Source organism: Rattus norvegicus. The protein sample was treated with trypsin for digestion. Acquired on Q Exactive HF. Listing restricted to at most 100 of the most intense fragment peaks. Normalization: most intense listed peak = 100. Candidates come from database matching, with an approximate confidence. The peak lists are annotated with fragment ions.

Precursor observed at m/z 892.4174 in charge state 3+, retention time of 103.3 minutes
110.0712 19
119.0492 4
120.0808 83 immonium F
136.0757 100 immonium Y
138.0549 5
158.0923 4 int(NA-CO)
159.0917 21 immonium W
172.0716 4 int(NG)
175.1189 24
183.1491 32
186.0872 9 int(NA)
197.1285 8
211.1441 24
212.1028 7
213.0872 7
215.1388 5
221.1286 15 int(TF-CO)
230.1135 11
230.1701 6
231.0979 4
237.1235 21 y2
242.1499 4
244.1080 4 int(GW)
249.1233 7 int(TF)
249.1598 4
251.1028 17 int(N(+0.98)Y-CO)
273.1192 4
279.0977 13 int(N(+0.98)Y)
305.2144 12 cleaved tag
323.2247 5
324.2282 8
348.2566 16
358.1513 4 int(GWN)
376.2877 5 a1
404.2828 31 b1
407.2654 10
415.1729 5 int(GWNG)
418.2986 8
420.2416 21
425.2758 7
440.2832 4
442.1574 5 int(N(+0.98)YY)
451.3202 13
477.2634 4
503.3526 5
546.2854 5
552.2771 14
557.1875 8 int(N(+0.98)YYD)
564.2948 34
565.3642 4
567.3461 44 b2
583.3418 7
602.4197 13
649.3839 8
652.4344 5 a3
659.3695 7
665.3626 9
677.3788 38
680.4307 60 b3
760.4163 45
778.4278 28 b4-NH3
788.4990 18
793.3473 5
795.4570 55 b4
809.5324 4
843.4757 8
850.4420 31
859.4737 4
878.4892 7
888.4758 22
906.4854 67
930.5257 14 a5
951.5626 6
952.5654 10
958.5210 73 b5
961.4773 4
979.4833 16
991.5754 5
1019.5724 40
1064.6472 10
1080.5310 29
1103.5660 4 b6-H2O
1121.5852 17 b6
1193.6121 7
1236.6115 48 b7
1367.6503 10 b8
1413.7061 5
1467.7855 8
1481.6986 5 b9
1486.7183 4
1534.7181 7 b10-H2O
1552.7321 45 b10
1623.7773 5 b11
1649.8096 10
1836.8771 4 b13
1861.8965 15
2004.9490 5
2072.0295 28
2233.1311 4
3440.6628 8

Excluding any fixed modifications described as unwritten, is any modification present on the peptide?
Yes. Mods: a TMTpro tag on the N-terminus and deamidation on N4.

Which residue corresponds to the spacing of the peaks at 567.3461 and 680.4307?
The interval measures 113.0846 and matches leucine or isoleucine (L/I), residue mass 113.0841.

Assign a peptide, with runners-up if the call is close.
(+304.21)-VYIN(+0.98)YYDMNAANVGWNGSTFA - confident

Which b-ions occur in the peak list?
b1, b2, b3, b4, b5, b6, b7, b8, b9, b10, b11 and b13.